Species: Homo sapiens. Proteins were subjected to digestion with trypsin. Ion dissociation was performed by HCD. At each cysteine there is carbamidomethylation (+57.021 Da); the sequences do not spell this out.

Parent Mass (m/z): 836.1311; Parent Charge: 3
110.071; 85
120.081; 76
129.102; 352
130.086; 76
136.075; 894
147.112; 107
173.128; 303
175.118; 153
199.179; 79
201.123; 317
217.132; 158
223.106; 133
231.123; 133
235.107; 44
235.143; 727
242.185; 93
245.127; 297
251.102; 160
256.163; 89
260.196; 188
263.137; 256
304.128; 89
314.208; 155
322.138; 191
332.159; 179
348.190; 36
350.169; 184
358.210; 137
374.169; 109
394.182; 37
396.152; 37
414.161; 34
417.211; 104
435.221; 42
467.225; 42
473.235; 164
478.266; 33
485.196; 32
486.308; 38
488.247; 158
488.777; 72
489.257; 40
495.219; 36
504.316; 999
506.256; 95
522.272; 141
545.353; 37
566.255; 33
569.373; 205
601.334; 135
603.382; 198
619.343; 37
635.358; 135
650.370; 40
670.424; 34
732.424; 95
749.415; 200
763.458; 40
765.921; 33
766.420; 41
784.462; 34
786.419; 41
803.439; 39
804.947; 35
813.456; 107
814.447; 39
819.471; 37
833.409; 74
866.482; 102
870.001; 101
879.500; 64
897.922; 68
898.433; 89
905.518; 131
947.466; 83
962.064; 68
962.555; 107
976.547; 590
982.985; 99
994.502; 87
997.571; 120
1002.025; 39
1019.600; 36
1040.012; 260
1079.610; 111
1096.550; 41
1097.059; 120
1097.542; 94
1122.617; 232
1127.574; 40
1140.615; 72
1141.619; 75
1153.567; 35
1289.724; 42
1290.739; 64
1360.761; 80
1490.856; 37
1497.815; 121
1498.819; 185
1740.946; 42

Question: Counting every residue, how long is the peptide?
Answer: 22 amino acid residues.

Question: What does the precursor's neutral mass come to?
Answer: With 1.00728 as the proton mass, (m/z − 1.00728) × 3 = 2505.371 Da.

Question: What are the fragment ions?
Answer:
* 147.112 = y(1) +K
* 260.196 = y(2) +L
* 504.316 = y(4) +PF
* 603.382 = y(5) +V
* 732.424 = y(6) +E
* 879.500 = y(7) +F
* 976.547 = y(8) +P
* 488.777 = y(8)++
* 1289.724 = y(11) +NAK
* 1360.761 = y(12) +A
* 1497.815 = y(13) +H
* 749.415 = y(13)++
* 813.456 = y(14)++ +K
* 870.001 = y(15)++ +L
* 905.518 = y(16)++ +A
* 962.064 = y(17)++ +L
* 997.571 = y(18)++ +A
* 1122.617 = y(20)++ +SY
* 263.137 = b(2) +VY
* 350.169 = b(3) +S
* 765.921 = b(14)++
* 814.447 = b(15)++ +P
* 1002.025 = b(18)++ +FEV
* 129.102 = y(1)-H2O
* 130.086 = y(1)-NH3
* 242.185 = y(2)-H2O
* 486.308 = y(4)-H2O
* 804.947 = y(14)-NH3++
* 245.127 = b(2)-H2O
* 332.159 = b(3)-H2O
* 495.219 = b(4)-H2O
* 566.255 = b(5)-H2O
* 235.143 = a(2)
* 223.106 = YS-CO internal
* 235.107 = YA internal
* 251.102 = YS internal
* 256.163 = ALA internal
* 304.128 = SYA-H2O internal
* 322.138 = SYA internal
* 348.190 = YAL internal
* 358.210 = PFL internal
* 374.169 = PFE internal
* 394.182 = HANA internal
* 396.152 = YSY-H2O internal
* 414.161 = YSY internal
* 435.221 = SYAL internal
* 473.235 = PFEV internal
* 110.071 = immonium H
* 120.081 = immonium F
* 136.075 = immonium Y
* 766.420 = b(14)++ M+1
* 1290.739 = y(11) M+1
* 1498.819 = y(13) M+1

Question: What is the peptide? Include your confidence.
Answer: VYSYALALKHANAKPFEVPFLK
Probability: 0.99

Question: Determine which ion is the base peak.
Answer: The m/z 504.316 peak is y(4), meaning the last 4 residues (PFLK), charge 1+.

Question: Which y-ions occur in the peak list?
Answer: y1, y2, y4, y5, y6, y7, y8, y11, y12, y13, y14, y15, y16, y17, y18 and y20.

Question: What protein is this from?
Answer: ADP-sugar pyrophosphatase (NUDT5, Q9UKK9), residues 197 to 218.

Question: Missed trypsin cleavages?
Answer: Cleavage was missed after K9, for a total of 1.